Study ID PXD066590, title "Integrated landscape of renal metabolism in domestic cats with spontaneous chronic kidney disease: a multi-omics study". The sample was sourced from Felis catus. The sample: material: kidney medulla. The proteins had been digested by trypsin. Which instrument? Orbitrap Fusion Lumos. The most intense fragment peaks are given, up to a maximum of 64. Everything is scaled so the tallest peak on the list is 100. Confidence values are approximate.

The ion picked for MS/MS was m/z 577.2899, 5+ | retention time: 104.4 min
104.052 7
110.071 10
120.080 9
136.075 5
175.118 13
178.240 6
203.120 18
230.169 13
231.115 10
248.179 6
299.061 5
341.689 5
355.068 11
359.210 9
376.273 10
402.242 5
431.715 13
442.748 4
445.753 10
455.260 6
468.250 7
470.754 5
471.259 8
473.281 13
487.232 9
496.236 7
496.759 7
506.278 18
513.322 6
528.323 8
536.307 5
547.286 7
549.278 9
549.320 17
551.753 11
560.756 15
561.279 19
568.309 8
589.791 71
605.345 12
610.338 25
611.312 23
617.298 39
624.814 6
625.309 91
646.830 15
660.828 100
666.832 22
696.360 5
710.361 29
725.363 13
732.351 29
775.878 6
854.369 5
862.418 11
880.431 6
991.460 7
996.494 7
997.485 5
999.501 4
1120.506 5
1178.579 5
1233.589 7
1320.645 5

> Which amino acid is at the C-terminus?
Arginine, symbol R.

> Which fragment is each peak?
y1+ +R at 175.118; y3+ +VQ at 402.242; y4+ +A at 473.281; y5+ +H at 610.338; y6+ +D at 725.363; y7+ +H at 862.418; y7++ at 431.715; y8+ +E at 991.460; y8++ at 496.236; y9+ +E at 1120.506; y9++ at 560.756; y10+ +L at 1233.589; y10++ at 617.298; y11++ +V at 666.832; y12++ +M at 732.351; b6++ at 468.250; b7++ +G at 496.759; b8++ +E at 561.279; b9+ +G at 1178.579; b9++ at 589.791; b10++ +A at 625.309; b11+ +A at 1320.645; b11++ at 660.828; b12++ +V at 710.361; b13++ +M at 775.878; y8-H2O++ at 487.232; y9-H2O++ at 551.753; internal VM-CO at 203.120; internal VM at 231.115; immonium M at 104.052; immonium H at 110.071; immonium F at 120.080; tag ion at 230.169

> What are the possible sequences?
[TMT6plex]-RDGFVMGEGAAVMVLEEHDHAVQR
Est. probability: 99%
Competing matches: none found

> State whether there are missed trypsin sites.
The missed-cleavage count is 1, with no cut after R1.

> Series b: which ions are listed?
b6, b7, b8, b9, b10, b11, b12 and b13.

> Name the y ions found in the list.
y1, y3, y4, y5, y6, y7, y8, y9, y10, y11 and y12.

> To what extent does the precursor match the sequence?
m/z (calc) = 577.2906; error = -1.2 ppm.